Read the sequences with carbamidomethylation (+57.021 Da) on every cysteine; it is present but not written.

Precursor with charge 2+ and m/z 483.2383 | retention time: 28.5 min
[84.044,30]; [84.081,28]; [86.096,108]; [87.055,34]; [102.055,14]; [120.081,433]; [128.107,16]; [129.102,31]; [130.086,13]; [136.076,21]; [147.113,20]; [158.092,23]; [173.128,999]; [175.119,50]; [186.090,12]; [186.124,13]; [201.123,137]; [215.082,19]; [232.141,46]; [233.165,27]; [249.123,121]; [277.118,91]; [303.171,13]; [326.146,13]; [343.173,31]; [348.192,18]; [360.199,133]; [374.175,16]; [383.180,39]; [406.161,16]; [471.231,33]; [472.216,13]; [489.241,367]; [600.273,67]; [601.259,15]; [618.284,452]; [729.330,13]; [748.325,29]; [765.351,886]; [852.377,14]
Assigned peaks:
84.04: immonium E-H2O
86.10: immonium L/I
102.06: immonium E
120.08: immonium F
158.09: y1-NH3
173.13: a2
175.12: y1
201.12: b2
232.14: y2
249.12: int(FE-CO)
277.12: int(FE)
343.17: y3-NH3
348.19: b3
360.20: y3
374.18: y6-H2O^2
383.18: y6^2
406.16: int(FEE)
471.23: y4-H2O
472.22: y4-NH3
489.24: y4
600.27: y5-H2O
601.26: y5-NH3
618.28: y5
748.33: y6-NH3
765.35: y6
Candidate: SLFEEQGR
Reliability: 0.99
Mass error: +0.7 ppm; From protein: peptidylprolyl isomerase (KIW84_020261, A0A9D5B8B1); Position in protein: 412-419; Species: Pisum sativum

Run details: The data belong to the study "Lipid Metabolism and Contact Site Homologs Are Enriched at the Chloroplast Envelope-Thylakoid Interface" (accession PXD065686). Sampled organism(s): Lathyrus oleraceus. Sample details: material: chloroplast membrane fraction; extract: sucrose gradient membrane fraction, in-gel tryptic digest. Proteolysis: trypsin. Instrument of acquisition: Orbitrap Eclipse.